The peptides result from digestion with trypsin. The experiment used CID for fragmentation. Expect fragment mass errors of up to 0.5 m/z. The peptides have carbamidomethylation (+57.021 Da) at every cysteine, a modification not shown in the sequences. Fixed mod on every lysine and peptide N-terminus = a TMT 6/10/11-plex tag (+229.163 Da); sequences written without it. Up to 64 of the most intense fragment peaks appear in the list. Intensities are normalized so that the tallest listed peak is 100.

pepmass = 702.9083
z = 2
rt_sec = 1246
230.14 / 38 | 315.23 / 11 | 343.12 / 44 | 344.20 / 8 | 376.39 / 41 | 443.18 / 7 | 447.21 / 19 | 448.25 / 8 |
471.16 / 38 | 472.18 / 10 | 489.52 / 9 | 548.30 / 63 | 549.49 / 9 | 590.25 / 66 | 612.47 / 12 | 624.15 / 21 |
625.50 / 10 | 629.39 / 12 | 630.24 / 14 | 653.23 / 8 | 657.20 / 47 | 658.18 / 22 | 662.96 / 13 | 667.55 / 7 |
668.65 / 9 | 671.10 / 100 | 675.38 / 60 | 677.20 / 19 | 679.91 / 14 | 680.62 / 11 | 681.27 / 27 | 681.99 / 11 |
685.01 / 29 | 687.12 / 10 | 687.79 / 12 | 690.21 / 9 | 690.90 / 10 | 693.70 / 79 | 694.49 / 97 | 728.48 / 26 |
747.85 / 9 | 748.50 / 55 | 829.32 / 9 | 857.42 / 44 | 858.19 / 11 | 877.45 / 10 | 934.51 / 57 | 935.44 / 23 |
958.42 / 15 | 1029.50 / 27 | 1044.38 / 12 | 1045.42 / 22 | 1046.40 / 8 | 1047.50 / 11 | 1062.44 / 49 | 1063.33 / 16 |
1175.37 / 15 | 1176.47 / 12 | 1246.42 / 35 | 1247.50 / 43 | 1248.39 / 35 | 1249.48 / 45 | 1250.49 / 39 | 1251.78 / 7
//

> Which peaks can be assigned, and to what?
376.39: y1; 447.21: y2; 548.30: y3; 677.20: y4; 748.50: y5; 877.45: y6; 934.51: y7; 1062.44: y8; 343.12: b1; 471.16: b2; 657.20: b4; 728.48: b5; 857.42: b6; 958.42: b7; 1029.50: b8; 1045.42: y8-NH3; 315.23: a1; 443.18: a2; 693.70: precursor-H2O(2+); 472.18: b2 isotope; 549.49: y3 isotope; 658.18: b4 isotope; 935.44: y7 isotope; 1046.40: y8-NH3 isotope; 1063.33: y8 isotope

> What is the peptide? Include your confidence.
* LQGEAETAK, near certain, 99%

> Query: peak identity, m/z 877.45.
The ion at m/z 877.45 is y6, corresponding to the last 6 residues (EAETAK), charge 1+.

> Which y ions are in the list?
y1, y2, y3, y4, y5, y6, y7 and y8.

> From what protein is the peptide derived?
Sterile alpha motif domain-containing protein 12 (Samd12, Q0VE29, Mus musculus), residues 56 to 64.

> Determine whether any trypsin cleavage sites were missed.
None.